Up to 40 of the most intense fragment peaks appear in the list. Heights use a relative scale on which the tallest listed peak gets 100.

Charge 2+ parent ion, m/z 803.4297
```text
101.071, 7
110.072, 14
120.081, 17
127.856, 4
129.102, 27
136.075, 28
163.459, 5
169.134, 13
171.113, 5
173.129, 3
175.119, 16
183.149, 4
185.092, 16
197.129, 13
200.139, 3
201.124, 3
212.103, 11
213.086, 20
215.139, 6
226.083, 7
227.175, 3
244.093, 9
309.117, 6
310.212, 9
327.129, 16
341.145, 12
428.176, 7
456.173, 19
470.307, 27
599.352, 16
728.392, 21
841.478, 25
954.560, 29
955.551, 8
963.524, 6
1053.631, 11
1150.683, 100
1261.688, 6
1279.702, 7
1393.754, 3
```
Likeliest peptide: DPNEPVLLEEPVVR (99%)
Modifications: none
Calculated monoisotopic mass: 1604.8410 Da
Share of listed intensity explained: 73%
Assignments:
175.119: y1 +R
470.307: y4 +PVV
599.352: y5 +E
728.392: y6 +E
841.478: y7 +L
954.560: y8 +L
1053.631: y9 +V
1150.683: y10 +P
1393.754: y12 +NE
213.086: b2 +DP
327.129: b3 +N
456.173: b4 +E
309.117: b3-18
185.092: a2
428.176: a4
169.134: internal-PV-28
197.129: internal-PV
212.103: internal-PN
226.083: internal-NE-18
227.175: internal-LL
244.093: internal-NE
310.212: internal-PVL
341.145: internal-PNE

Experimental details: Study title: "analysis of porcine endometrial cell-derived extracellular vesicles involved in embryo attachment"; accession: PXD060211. The sample material stems from Sus scrofa domesticus. Digestion was done with trypsin. Source instrument: Q Exactive.